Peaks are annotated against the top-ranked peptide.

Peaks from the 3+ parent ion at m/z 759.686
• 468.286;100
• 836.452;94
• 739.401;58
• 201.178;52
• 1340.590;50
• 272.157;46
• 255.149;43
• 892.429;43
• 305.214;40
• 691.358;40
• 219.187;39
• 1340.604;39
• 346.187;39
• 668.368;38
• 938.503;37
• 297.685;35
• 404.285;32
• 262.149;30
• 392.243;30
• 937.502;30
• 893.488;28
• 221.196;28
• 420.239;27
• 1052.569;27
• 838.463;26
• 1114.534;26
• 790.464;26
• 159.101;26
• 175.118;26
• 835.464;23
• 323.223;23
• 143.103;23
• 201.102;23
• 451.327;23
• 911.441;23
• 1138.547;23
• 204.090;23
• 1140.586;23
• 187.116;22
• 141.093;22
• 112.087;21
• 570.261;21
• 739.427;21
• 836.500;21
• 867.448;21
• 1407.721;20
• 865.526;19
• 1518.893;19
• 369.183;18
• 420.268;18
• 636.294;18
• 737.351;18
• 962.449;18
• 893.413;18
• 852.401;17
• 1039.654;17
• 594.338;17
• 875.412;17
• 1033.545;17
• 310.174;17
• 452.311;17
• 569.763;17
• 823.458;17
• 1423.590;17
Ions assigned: {"y_1+": 175.12, "y_4+": 468.29, "y_6+": 668.37, "y_7+": 739.40, "y_8+": 836.45, "y_9+": 937.50, "b_1+": 420.24, "b_3+": 691.36, "b_3++": 346.19, "b_5+": 892.43, "b_7++": 569.76, "b_9+": 1340.59, "y_2-NH3+": 255.15, "b_5-NH3+": 875.41, "b_10-H2O+": 1423.59, "a_1+": 392.24, "R-NH3 immonium": 112.09, "b_7++ M+1": 570.26}
Possible sequences:
- (+304.21)-DRN(+0.98)SNMDSDTPAAEPVPR [90%]
- (+304.21)-DR(+0.98)NSNMDSDTPAAEPVPR [10%]
The doubt is over which residue is modified.
Modifications: an iTRAQ 8-plex tag on the N-terminus and deamidation on N3 | Elemental formula: C85[13C]7H149N28[15N]O36S | Theoretical neutral mass: 2276.0646 Da | Intensity explained: 39% | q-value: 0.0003 | Protein match: Pinin/SDK/MemA protein domain-containing protein (Ahy_B03g062162, A0A444ZTA1) | Location: 119-136 | Precursor neutral mass: 2276.036 Da | Order not shown by the fragments: R2-N3, S4-N5, M6-D7, S8-D9, A13-E14, P15-P17

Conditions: This one is from Arachis hypogaea. Recorded for this sample: run type: fraction series; material: shell; extract: high-pH reversed-phase peptide fraction; itraq channels: mixed treatment conditions. Digestion enzyme: trypsin. Analysis was carried out on TripleTOF 5600.